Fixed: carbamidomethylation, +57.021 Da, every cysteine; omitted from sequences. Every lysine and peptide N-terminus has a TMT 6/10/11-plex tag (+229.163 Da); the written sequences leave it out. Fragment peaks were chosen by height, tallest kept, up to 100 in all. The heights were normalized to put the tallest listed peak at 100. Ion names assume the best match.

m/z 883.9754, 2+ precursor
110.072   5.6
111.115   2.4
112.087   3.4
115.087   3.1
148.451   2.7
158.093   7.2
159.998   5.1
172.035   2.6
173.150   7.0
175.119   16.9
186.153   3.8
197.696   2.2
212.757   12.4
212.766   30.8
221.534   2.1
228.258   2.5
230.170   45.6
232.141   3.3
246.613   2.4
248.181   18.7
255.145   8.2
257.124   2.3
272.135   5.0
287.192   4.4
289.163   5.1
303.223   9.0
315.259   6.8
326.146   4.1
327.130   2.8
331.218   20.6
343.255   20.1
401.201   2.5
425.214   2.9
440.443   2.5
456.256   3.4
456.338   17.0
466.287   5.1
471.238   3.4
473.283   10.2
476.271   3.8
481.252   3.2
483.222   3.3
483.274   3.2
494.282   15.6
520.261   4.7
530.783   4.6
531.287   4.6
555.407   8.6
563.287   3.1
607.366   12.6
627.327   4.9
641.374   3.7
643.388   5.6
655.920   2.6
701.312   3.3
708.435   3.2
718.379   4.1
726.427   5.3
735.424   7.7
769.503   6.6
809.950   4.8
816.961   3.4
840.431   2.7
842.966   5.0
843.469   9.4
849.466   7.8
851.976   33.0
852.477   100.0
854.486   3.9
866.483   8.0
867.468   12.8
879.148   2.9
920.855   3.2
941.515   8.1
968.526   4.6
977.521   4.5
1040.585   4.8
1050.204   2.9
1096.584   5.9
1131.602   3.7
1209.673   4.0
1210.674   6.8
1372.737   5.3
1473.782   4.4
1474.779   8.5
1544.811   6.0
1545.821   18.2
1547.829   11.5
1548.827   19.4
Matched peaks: 175.119 [y1], 232.141 [y2], 289.163 [y3], 473.283 [y5], 643.388 [y7], 331.218 [b1], 494.282 [b2], 607.366 [b3], 735.424 [b4], 849.466 [b5], 977.521 [b6], 158.093 [y1-NH3], 272.135 [y3-NH3], 456.256 [y5-NH3], 726.427 [y8-CH4SO], 854.486 [y9-CH4SO], 968.526 [y10-CH4SO], 1096.584 [y11-CH4SO], 1209.673 [y12-CH4SO], 1372.737 [y13-CH4SO], 476.271 [b2-H2O], 1131.602 [b8-CH4SO], 303.223 [a1], 466.287 [a2], 851.976 [precursor-CH4SO 2+], 112.087 [imm R-NH3], 230.170 [tag ion]
Possible identities:
#1 TYLQNQM(ox)AVALGGR [firm]
Modifications: oxidation on M7 | Formula: C73[13C]4H128N21[15N]O23S | Calculated monoisotopic mass: 1765.9348 Da | Bonds covered: 11 of 13 | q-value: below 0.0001 | Protein: ATP-dependent zinc metalloprotease FtsH (ftsH, Q31RJ0) | Species: Synechococcus elongatus | Order not shown by the fragments: A8-V9, A10-L11

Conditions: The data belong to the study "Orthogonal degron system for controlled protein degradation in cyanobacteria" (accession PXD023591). The biological material was derived from Synechococcus elongatus PCC 7942 = FACHB-805. Conditions of this sample: strain: PCC 7942; method: TMT labelling, nanoLC-MS/MS Q Exactive HF-X, HCD DDA; mixed conditions: uninduced, 2 h induced, 4 h induced degron system (3 replicates each). The protease here was trypsin.